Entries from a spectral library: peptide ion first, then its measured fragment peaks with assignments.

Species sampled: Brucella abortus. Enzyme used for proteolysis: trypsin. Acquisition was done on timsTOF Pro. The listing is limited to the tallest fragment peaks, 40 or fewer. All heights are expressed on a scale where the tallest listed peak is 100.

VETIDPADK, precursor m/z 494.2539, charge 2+
201.119 | 6,
229.117 | 6 b(2),
258.142 | 5,
262.136 | 5 y(2),
280.162 | 5,
296.158 | 6,
302.137 | 5,
312.153 | 8 b(3)-H2O,
333.173 | 8 y(3),
373.135 | 5,
399.153 | 13 int. DPAD,
430.196 | 9,
430.229 | 100 y(4),
436.178 | 5,
441.804 | 43,
441.821 | 6,
458.267 | 7,
464.251 | 6,
472.229 | 10,
474.301 | 5,
485.250 | 10 parent-H2O^2,
485.751 | 10 parent-H2O^2 13C,
512.299 | 6,
545.259 | 28 y(5),
613.281 | 8,
616.318 | 5,
640.412 | 5,
658.349 | 17 y(6),
704.382 | 8,
759.388 | 73 y(7),
760.375 | 7,
775.403 | 5,
775.421 | 7,
778.372 | 23,
778.390 | 6,
822.427 | 6,
888.429 | 28 y(8),
889.464 | 38,
923.485 | 23,
986.507 | 7
Estimated probability: 99%